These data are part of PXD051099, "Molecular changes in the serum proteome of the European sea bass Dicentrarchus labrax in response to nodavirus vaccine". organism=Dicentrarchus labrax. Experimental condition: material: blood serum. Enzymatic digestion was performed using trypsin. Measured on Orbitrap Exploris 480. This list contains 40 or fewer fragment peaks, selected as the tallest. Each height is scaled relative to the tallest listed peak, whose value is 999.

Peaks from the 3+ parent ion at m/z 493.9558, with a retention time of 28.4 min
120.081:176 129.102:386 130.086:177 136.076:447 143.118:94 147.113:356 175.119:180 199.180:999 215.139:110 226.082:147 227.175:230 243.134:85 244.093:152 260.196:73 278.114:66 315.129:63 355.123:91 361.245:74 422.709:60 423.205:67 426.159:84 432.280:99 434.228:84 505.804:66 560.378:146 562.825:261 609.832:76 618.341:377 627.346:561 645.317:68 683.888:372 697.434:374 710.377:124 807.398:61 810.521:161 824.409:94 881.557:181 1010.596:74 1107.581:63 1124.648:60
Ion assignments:
mz,ion
129.102,y1-H2O+
130.086,y1-NH3+
147.113,y1+
199.180,a2+
215.139,internal TL
226.082,internal EN-H2O
227.175,b2+
243.134,internal LE
244.093,internal EN
260.196,y2+
315.129,internal NEA
361.245,y3+
432.280,y4+
505.804,y9++
560.378,y5+
562.825,y10++
618.341,y11-H2O++
627.346,y11++
683.888,y12++
697.434,y6+
810.521,y7+
881.557,y8+
1010.596,y9+
1124.648,y10+
Interpretation: LLENEAIHKATLK
ID confidence: 99%
Alternatives: none found
Mods: none
Monoisotopic mass: 1478.8457 Da
Backbone bonds with an ion: 12 of 12
Stretches of unproven order: none